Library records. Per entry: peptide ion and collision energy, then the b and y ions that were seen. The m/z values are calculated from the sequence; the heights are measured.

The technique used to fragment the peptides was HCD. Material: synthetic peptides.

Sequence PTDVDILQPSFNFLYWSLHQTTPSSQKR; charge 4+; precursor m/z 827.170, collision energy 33
175.119 60 y1
199.108 20 b2
314.135 16 b3
413.203 28 b4
528.230 68 b5
585.305 22 y10^2
641.314 100 b6
685.363 29 y12^2
702.389 53 y6
754.398 40 b7
778.402 33 y13^2
808.741 25 y20^3
859.934 30 y14^2
882.457 29 b8
904.485 41 y8
916.476 46 y15^2
990.010 30 y16^2
1032.543 40 y9
1047.032 21 y17^2
1120.566 30 y18^2
1169.602 36 y10
1212.608 58 y20^2
1213.610 47 b11

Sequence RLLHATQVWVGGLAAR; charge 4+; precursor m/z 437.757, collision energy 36
175.119 38 y1
246.156 5 y2
260.671 23 b4^2
296.190 18 b5^2
317.193 26 y3
346.714 20 b6^2
383.277 7 b3
402.237 23 b10^3
410.743 61 b7^2
460.277 14 b8^2
487.299 15 y5
520.335 15 b4
544.320 100 y6
643.389 21 y7
692.420 7 b6
820.479 17 b7
919.547 7 b8

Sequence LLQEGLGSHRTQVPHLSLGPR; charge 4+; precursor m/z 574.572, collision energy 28
175.119 1 y1
227.175 26 b2
329.193 2 y3
355.234 8 b3
438.756 8 y8^2
442.277 2 y4
454.265 1 y12^3
484.277 2 b4
528.962 2 y14^3
546.301 14 b10^2
547.969 14 y15^3
551.966 1 b15^3
585.664 4 y16^3
604.671 34 y17^3
647.685 59 y18^3
690.371 100 y19^3
728.066 23 y20^3
749.423 3 y13^2
821.450 4 y15^2
827.445 1 b15^2
876.505 5 y8
906.503 6 y17^2
971.024 2 y18^2

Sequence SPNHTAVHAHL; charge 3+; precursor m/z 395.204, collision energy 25
132.102 33 y1
185.092 21 b2
218.601 2 b4^2
239.132 46 y4^2
269.124 11 b5^2
269.161 48 y2
288.666 18 y5^2
299.135 2 b3
304.643 13 b6^2
324.185 5 y6^2
340.198 36 y3
354.177 5 b7^2
374.709 21 y7^2
422.707 20 b8^2
436.194 9 b4
443.238 61 y8^2
458.225 13 b9^2
477.257 68 y4
500.260 100 y9^2
526.755 53 b10^2
537.242 7 b5
548.786 70 y10^2
576.325 25 y5
608.279 39 b6
647.362 18 y6
707.347 21 b7
748.410 21 y7
844.406 5 b8
885.469 5 y8
915.443 17 b9

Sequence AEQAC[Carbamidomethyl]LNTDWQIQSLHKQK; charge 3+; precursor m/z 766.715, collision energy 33
147.113 61 y1
201.087 75 b2
275.171 25 y2
329.146 100 b3
400.183 21 b4
403.266 22 y3
540.325 51 y4
648.365 53 y10^2
740.441 21 y6
756.402 27 y12^2
813.423 73 y13^2
868.500 31 y7
869.965 29 y14^2
949.981 84 y15^2
981.584 55 y8
985.499 99 y16^2
1295.722 32 y10